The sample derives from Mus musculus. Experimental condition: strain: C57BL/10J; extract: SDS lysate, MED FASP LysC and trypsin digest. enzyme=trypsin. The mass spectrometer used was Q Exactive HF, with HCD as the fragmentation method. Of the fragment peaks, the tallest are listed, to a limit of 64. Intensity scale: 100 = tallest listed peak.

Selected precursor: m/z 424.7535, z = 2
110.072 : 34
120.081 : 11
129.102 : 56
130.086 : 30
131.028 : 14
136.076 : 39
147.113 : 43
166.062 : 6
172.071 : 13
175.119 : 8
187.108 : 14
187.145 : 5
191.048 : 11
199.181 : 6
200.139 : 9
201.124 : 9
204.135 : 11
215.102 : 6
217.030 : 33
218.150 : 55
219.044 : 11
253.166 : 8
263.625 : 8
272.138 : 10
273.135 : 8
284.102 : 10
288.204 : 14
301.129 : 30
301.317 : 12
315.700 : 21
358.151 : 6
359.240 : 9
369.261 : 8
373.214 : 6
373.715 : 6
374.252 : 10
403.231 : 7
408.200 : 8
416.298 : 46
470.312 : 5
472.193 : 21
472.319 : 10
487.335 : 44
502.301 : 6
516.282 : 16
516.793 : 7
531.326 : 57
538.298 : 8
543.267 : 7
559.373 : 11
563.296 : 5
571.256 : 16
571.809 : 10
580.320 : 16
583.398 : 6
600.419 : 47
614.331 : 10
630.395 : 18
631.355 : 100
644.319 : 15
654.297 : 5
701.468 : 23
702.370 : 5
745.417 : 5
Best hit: RIVFDAK
Reliability: more likely than not
Precursor neutral mass: 847.492 Da
Fragment annotation: [(120.08, "imm. F"), (129.10, "y1-H2O"), (130.09, "y1-NH3"), (147.11, "y1"), (200.14, "y2-H2O"), (201.12, "y2-NH3"), (218.15, "y2"), (253.17, "b2-NH3"), (369.26, "b3"), (614.33, "b5-NH3"), (631.36, "b5")]
Further peaks fit a co-eluting peptide: YHGNVTLLRAK (3+), giving b2 301.13, b3 358.15, y3 374.25, b4 472.19, y4 487.34, y5 600.42, y6 701.47